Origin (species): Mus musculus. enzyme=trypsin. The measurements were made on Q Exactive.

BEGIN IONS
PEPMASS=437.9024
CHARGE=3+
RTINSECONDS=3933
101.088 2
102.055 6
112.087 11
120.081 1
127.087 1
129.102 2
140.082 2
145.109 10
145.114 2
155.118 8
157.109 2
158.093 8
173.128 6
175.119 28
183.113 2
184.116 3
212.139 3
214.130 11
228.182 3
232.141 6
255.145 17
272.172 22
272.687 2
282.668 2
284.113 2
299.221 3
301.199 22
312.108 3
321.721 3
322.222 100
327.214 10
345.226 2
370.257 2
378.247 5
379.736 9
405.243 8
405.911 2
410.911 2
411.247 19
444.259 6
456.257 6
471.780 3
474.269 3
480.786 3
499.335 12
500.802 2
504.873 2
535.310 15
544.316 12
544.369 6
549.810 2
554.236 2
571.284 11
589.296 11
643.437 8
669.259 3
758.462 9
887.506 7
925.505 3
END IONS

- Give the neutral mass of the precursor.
  Neutral mass = 3 × (m/z − 1.00728) = 1310.685 Da.

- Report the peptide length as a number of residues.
  Number of residues: 8.

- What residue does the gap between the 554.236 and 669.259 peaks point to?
  The gap amounts to 115.023; the matching residue is aspartate (D) at residue mass 115.027.

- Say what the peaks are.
  102.055  imm. E
112.087  imm. R-NH3
145.109  tag ion
157.109  y1-H2O+
158.093  y1-NH3+
175.119  y1+
255.145  y2-NH3+
272.172  y2+
272.687  y3++
284.113  a1+
312.108  b1+
322.222  y4++
327.214  b2-H3PO4+
370.257  internal-K(+144.10)P
379.736  y5++
405.243  parent-H3PO4+++
444.259  y6++
456.257  b3-H3PO4+
471.780  b6-H3PO4++
500.802  y7++
544.369  y3+
554.236  b3+
571.284  b4-H3PO4+
643.437  y4+
669.259  b4+
758.462  y5+
887.506  y6+

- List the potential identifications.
  * (+144.10)-S(+79.97)LEDVK(+144.10)PR | 99%

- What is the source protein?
  Protein PRRC2C (Prrc2c, Q3TLH4), residues 853 to 860.

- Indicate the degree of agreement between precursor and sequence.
  With a calculated m/z of 437.9019, the error comes to +1.1 ppm.

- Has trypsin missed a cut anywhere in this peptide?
  None.